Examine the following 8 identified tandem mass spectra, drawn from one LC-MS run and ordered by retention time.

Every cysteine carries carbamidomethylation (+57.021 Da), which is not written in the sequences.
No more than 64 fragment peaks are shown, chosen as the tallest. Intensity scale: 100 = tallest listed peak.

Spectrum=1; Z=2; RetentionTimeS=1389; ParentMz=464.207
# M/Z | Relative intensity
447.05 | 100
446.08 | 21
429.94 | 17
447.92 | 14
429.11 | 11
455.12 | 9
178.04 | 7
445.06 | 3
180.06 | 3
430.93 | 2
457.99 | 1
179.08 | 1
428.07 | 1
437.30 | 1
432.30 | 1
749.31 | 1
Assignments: 749.31 [b7], 437.30 [b5-H2O]
Candidate: KAPTGFM(+15.99)C, strong
PTMs: oxidation on M7
Observed mass: 926.399 Da

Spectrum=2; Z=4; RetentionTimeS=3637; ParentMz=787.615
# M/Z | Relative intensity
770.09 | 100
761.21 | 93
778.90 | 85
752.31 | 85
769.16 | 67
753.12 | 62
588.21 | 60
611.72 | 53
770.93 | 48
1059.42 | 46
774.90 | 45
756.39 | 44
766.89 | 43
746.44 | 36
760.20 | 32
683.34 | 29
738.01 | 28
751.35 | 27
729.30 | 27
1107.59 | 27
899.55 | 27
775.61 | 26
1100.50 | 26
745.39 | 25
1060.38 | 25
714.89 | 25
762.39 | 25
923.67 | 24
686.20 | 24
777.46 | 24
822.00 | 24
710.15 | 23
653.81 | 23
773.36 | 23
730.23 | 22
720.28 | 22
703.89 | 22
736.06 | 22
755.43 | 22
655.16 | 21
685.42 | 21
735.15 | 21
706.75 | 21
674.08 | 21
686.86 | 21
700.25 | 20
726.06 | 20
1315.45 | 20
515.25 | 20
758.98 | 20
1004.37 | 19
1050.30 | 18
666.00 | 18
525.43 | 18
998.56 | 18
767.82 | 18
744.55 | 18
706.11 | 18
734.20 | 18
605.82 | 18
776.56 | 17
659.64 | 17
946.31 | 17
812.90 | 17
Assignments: 685.42 [y5], 899.55 [y7], 1100.50 [y9], 1315.45 [y12], 751.35 [y14++], 1050.30 [y19++], 1107.59 [y20++], 1004.37 [y27+++], 525.43 [b9++], 674.08 [b12++], 755.43 [b13++], 588.21 [b15+++], 611.72 [b16+++]
Candidate: HNIDFVAHDSLPYHDASGASNDVYEFVK, strong
PTMs: none
Observed mass: 3146.431 Da

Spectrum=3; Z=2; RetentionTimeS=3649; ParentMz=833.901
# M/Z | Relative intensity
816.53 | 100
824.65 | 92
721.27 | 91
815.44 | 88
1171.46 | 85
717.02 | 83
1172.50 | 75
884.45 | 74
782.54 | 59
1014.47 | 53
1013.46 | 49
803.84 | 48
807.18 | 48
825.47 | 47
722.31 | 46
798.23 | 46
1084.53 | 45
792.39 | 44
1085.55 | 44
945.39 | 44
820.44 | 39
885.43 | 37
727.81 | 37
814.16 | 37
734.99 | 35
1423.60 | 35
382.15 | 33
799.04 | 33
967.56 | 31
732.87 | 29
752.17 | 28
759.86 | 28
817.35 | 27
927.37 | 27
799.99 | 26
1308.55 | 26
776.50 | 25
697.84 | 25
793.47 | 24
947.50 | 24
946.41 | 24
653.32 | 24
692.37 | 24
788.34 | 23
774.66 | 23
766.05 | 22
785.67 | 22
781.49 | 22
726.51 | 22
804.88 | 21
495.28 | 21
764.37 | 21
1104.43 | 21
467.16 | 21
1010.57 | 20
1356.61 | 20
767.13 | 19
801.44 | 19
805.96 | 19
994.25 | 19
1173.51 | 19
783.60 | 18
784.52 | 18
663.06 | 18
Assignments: 692.37 [y6], 820.44 [y8], 967.56 [y9], 734.99 [y14++], 784.52 [y15++], 1104.43 [b11], 1308.55 [b13], 1423.60 [b14], 947.50 [a10], 824.65 [parent-H2O++]
Candidate: VVVDASEFGAEGFDPK, strong / FYAISAEYPEFSNK with an M+1 precursor, very weak
PTMs: none
Observed mass: 1665.787 Da

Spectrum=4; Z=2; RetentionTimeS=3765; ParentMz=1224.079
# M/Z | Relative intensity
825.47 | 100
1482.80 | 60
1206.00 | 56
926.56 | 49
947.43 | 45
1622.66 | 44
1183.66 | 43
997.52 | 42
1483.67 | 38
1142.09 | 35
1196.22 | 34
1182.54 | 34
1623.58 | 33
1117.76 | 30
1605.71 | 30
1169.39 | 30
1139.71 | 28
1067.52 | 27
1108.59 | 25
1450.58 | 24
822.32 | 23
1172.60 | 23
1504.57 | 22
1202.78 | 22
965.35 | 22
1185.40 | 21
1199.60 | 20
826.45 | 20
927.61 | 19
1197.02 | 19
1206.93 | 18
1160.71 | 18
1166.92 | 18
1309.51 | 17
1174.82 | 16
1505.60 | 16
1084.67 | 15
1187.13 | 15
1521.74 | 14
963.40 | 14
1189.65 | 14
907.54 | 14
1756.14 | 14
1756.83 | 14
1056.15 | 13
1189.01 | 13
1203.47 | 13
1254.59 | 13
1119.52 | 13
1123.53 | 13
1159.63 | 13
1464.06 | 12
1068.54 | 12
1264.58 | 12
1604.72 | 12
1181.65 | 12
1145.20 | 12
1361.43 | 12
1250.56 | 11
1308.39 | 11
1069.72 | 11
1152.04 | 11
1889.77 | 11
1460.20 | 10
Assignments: 825.47 [y8], 926.56 [y9], 997.52 [y10], 1139.71 [y12], 1254.59 [y13], 1482.80 [y15], 1117.76 [y22++], 965.35 [b9], 1308.39 [b12], 1450.58 [b14], 1521.74 [b15], 1622.66 [b16], 1889.77 [b19], 947.43 [b9-H2O], 1361.43 [b13-H2O], 1504.57 [b15-NH3], 1604.72 [b16-H2O], 826.45 [y8 iso1], 927.61 [y9 iso1], 1483.67 [y15 iso1], 1505.60 [b15-NH3 iso1], 1623.58 [b16 iso1]
Candidate: NVYADEGSEPMDAAATPAVQALAR, strong
PTMs: none
Observed mass: 2446.143 Da

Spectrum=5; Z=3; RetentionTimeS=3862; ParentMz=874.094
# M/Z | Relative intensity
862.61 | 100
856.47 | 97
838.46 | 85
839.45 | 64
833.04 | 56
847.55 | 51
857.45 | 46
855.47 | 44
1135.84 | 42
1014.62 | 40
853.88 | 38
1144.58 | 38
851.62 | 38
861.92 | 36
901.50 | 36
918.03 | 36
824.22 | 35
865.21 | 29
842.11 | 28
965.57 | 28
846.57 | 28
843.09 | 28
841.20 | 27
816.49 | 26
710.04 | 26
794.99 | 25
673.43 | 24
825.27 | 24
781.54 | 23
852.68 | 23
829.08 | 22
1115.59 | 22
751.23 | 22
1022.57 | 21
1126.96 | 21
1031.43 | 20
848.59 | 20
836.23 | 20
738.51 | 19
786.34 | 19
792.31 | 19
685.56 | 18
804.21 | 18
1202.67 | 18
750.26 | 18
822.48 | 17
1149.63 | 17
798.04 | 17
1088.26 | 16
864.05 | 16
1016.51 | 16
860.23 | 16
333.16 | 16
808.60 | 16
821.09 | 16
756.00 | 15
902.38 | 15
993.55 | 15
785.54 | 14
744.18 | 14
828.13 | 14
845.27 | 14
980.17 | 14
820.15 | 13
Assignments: 333.16 [y3], 673.43 [y6], 786.34 [y7], 901.50 [y8], 1014.62 [y9], 1115.59 [y10], 1202.67 [y11], 804.21 [b14++], 918.03 [b16++], 1088.26 [b19++], 1144.58 [b20++], 965.57 [b17-H2O++], 1022.57 [b18-H2O++], 851.62 [b15-H2O++ or y16++], 1031.43 [b8 or b18++], 902.38 [y8 iso1]
Candidate: YCPSHCILATNTSTIDLNLIGEK, strong
PTMs: only the fixed ones
Observed mass: 2619.260 Da

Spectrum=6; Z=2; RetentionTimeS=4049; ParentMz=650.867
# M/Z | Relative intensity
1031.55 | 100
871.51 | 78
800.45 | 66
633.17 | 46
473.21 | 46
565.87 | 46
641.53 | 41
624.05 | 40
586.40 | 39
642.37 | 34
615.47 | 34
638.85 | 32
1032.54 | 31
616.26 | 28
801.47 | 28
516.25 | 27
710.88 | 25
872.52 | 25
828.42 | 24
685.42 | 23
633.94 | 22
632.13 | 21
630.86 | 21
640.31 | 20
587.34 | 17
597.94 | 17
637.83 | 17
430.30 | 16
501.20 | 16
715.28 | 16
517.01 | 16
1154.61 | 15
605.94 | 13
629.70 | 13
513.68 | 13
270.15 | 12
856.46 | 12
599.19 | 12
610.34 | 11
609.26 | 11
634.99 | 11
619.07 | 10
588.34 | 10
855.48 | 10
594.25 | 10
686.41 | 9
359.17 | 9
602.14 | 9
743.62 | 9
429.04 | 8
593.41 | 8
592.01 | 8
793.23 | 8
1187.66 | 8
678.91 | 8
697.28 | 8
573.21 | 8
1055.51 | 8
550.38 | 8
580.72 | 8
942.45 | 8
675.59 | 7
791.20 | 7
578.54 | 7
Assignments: 359.17 [y3], 473.21 [y4], 586.40 [y5], 685.42 [y6], 800.45 [y7], 871.51 [y8], 1031.55 [y9], 516.25 [y9++], 565.87 [y10++], 1187.66 [y11], 594.25 [y11++], 270.15 [b3], 430.30 [b4], 501.20 [b5], 715.28 [b7], 828.42 [b8], 942.45 [b9], 1055.51 [b10], 1154.61 [b11], 697.28 [b7-H2O], 641.53 [parent-H2O++], 587.34 [y5 iso1], 686.41 [y6 iso1], 801.47 [y7 iso1], 872.52 [y8 iso1], 1032.54 [y9 iso1]
Candidate: LGVCADVLNLVK, very strong
PTMs: only the fixed ones
Observed mass: 1299.719 Da

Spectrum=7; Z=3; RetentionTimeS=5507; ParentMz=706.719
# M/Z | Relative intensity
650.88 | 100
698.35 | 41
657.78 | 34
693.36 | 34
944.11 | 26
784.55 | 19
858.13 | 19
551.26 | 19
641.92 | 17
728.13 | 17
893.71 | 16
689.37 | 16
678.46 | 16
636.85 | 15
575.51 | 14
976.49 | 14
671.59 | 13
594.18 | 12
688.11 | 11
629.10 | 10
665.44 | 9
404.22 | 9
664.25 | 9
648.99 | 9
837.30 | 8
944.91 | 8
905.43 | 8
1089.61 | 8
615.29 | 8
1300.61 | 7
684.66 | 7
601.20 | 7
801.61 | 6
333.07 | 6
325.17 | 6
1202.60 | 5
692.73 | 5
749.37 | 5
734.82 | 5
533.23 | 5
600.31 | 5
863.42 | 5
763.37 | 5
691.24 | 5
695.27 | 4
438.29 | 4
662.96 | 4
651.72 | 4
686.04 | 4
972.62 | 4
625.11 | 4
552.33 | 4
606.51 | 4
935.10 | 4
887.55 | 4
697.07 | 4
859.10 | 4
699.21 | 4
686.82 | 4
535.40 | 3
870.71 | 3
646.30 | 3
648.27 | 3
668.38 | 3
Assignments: 333.07 [y3], 404.22 [y4], 551.26 [y5], 664.25 [y6], 763.37 [y7], 600.31 [b6], 678.46 [b13++], 728.13 [b14++], 784.55 [b15++], 858.13 [b16++], 893.71 [b17++], 944.11 [b18++], 972.62 [b19++], 533.23 [y5-H2O], 646.30 [y6-H2O], 693.36 [y13-H2O++], 698.35 [b7-NH3], 629.10 [b12++ or y12-H2O++], 552.33 [y5 iso1], 699.21 [b7-NH3 iso1]
Candidate: VVTDKGDELIADVVLFATGR, very strong
PTMs: none
Observed mass: 2117.135 Da

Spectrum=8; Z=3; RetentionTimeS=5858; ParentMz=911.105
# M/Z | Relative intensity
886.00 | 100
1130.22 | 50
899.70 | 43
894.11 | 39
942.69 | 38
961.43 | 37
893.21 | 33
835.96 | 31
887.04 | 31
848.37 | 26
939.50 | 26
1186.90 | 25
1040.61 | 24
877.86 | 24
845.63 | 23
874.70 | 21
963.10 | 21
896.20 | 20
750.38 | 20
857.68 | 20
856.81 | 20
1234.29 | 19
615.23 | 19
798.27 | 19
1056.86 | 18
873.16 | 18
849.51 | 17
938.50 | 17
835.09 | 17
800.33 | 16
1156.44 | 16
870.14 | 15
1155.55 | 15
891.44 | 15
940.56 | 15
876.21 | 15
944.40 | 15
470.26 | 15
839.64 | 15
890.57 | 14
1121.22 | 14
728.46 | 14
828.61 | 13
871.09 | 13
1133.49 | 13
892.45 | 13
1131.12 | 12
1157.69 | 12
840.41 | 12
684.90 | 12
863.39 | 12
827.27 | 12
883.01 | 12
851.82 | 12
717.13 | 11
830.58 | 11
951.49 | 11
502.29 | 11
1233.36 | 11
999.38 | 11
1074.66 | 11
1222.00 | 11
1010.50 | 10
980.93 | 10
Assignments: 502.29 [y6], 615.23 [y7], 728.46 [y8], 1040.61 [y11], 1155.55 [y12], 750.38 [y15++], 857.68 [y17++], 886.00 [y18++], 942.69 [y19++], 1130.22 [y22++], 848.37 [b7], 961.43 [b8], 1133.49 [b10], 938.50 [b17++], 1222.00 [b23++], 944.40 [b8-NH3], 849.51 [b7 iso1]
Candidate: (+42.01)-TSNQFDLLGDVDNDDPSQLLAAAAAK, very strong
PTMs: acetylation on the N-terminus
Observed mass: 2730.293 Da

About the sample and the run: Proteins were digested with trypsin. Fragmentation used: CID. MS2 resolution: low (0.5 m/z tolerance).